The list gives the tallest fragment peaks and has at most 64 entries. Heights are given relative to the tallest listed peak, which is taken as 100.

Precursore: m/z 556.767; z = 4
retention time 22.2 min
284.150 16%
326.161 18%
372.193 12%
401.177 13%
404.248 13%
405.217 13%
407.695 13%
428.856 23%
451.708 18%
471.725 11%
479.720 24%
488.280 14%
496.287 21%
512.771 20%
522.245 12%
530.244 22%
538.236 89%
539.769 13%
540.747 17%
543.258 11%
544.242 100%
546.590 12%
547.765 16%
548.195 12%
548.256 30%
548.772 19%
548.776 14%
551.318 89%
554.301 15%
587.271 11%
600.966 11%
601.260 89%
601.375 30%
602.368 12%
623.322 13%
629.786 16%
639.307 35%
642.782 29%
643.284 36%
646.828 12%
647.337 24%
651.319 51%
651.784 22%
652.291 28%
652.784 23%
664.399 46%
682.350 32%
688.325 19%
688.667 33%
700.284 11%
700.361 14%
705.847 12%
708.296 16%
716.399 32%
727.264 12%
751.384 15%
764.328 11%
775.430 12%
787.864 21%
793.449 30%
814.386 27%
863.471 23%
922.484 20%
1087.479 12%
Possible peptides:
#1 REDHLYSGENTEEIFKEK | high, 99%
Modifications: none | Calculated monoisotopic mass: 2223.0444 Da | Bonds covered: 12 of 17 | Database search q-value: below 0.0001 | Order not fixed by the main ion series: R1-D3, S7-G8, K16-K18
Peak annotations:
- b5 2+, 326.161
- b3, 401.177
- y3, 404.248
- b6 2+, 407.695
- b8 2+, 479.720
- b4, 538.236
- b9 2+, 544.242
- y4, 551.318
- b10 2+, 601.260
- a5, 623.322
- b11-H2O 2+, 642.782
- b11-NH3 2+, 643.284
- b5, 651.319
- b11 2+, 651.784
- b11 2+ 13C, 652.291
- y5, 664.399
- y12 2+, 705.847
- y6-H2O, 775.430
- y6, 793.449
- b6, 814.386
- y7, 922.484
- b9, 1087.479

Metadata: Sample: Flavobacterium sp. F52. Sample details: strain: DSM2064 (UW101); material: whole cells; medium: minimal A medium with glucose. Proteins were subjected to digestion with trypsin. Note that the instrument was Orbitrap Fusion.